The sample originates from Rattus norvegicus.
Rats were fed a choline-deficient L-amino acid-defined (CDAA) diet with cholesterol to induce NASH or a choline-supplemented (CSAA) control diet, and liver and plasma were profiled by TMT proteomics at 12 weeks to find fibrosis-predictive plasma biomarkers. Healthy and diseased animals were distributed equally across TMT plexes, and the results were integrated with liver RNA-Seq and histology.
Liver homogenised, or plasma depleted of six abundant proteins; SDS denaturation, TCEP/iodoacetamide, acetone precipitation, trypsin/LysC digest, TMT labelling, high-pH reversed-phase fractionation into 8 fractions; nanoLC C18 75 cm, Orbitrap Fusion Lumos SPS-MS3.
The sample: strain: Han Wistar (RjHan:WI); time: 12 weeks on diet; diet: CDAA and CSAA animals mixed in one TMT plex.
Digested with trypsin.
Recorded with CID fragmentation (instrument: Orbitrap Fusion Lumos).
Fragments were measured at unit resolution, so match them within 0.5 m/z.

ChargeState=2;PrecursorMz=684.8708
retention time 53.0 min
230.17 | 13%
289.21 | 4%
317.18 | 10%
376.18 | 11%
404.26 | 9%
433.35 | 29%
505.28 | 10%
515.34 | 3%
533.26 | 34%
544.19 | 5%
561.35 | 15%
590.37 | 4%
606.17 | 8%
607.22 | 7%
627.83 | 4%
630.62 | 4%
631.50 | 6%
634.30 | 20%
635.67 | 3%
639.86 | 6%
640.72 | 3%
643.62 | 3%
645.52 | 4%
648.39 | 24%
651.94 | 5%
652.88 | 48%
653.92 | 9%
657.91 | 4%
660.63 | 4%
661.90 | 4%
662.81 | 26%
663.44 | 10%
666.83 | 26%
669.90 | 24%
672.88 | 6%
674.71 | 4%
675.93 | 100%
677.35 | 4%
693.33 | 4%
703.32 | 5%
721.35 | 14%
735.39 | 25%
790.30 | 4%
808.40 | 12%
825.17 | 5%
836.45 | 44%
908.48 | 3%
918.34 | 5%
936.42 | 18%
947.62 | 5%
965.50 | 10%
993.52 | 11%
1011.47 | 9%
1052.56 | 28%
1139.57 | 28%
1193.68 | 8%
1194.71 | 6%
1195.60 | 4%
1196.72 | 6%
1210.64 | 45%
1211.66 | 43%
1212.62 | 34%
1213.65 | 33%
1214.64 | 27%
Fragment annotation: 289.21 is a1; 317.18 is b1; 376.18 is y1 or a2; 404.26 is b2; 433.35 is y2; 505.28 is a3; 515.34 is b3-H2O; 533.26 is b3; 561.35 is y3; 634.30 is b4; 648.39 is y4; 675.93 is prec-H2O++; 693.33 is a5; 703.32 is b5-H2O; 721.35 is b5; 735.39 is y5; 790.30 is b6-H2O; 808.40 is b6; 836.45 is y6; 908.48 is a7; 918.34 is b7-H2O; 936.42 is b7; 947.62 is y7-H2O; 965.50 is y7; 993.52 is b8; 1052.56 is y8
Best hit: [+229.1629]-SSETSSQGK[+229.1629] (prob. 0.99)
PTMs: a TMT 6/10/11-plex tag on the N-terminus and a TMT 6/10/11-plex tag on K9
Calculated monoisotopic mass: 1367.7298 Da
Mass error: -2.0 ppm
Bond coverage: 8 of 8
Cleavage: one end was not made by the enzyme